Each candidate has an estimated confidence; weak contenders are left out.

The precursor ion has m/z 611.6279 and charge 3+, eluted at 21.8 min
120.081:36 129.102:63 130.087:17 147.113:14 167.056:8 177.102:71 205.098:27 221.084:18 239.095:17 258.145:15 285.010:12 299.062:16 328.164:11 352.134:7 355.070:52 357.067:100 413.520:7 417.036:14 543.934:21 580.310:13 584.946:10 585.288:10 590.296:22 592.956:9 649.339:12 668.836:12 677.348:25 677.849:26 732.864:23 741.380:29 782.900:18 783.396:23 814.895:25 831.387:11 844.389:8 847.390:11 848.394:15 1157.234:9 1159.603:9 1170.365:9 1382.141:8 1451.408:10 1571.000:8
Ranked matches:
1. GFM(ox)QGHVNRQEKEEK [0.90]
PTMs: oxidation on M3
Calculated monoisotopic mass: 1831.8635 Da
Intensity explained: 54%
Species: Homo sapiens
Peaks accounted for: 120.081 immonium F, 129.102 y1-H2O, 130.087 y1-NH3, 147.113 y1, 177.102 a2, 205.098 b2, 258.145 y2-H2O, 352.134 b3, 580.310 y9++, 590.296 precursor-CH4SO+++, 668.836 y11-NH3++, 677.348 y11++, 677.849 y11++ M+1, 732.864 y12-NH3++, 741.380 y12++, 782.900 y13-CH4SO++, 783.396 y13-CH4SO++ M+1, 814.895 y13++, 1159.603 y9

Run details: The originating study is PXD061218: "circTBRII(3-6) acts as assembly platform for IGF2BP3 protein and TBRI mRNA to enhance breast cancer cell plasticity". Sample source (organism): Homo sapiens. The sample: strain: MDA-MB-231; material: cell lysate; extract: RNA pull-down with biotinylated antisense probe, on-bead tryptic digest. Proteolytic enzyme: trypsin. MS instrument: Orbitrap Exploris 480 | fragmentation: HCD.